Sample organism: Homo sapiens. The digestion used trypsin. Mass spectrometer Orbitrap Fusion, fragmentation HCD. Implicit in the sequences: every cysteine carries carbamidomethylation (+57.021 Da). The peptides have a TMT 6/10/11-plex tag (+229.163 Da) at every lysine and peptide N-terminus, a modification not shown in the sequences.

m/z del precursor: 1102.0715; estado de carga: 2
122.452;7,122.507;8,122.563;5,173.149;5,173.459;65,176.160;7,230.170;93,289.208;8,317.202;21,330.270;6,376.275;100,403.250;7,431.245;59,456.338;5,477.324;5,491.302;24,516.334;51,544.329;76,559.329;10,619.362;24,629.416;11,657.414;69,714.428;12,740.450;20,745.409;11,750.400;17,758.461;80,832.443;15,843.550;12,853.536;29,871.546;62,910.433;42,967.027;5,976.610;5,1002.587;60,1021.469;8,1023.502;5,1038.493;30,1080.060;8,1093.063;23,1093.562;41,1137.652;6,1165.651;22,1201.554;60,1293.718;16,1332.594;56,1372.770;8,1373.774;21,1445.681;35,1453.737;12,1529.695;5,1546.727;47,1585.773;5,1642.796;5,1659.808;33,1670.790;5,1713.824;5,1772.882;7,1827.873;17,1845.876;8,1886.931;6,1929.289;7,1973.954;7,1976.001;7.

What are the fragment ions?
y1 at 376.275 | intact tag at 230.170 | b5 at 758.461 | b3 at 544.329 | b4 at 657.414 | b6 at 871.546 | b7 at 1002.587 | y7 at 1201.554 | b2 at 431.245 | y8 at 1332.594 | a3 at 516.334 | y10 at 1546.727 | y5 at 910.433 | precursor-NH3²⁺ at 1093.562 | y9 at 1445.681 | y11 at 1659.808 | y6 at 1038.493 | b6-H2O at 853.536 | y3 at 619.362 | y2 at 491.302 | precursor-H2O²⁺ at 1093.063 | b8 at 1165.651 | b1 at 317.202 | b5-H2O at 740.450 | b13 at 1827.873 | y4 at 750.400 | b9 at 1293.718 | b10 at 1453.737 | a6 at 843.550 | a4 at 629.416 | a1 at 289.208 | y6-NH3 at 1021.469 | a2 at 403.250 | y12 at 1772.882 | a8 at 1137.652 | y13 at 1886.931 | y10-NH3 at 1529.695 | y11-NH3 at 1642.796

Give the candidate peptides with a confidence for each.
SNILTLMYQCMQDK (confident, 99%)

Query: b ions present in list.
b1, b2, b3, b4, b5, b6, b7, b8, b9, b10 and b13.

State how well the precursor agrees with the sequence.
The theoretical m/z is 1102.0699, which gives an error of +1.4 ppm.

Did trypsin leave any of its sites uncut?
Zero missed sites.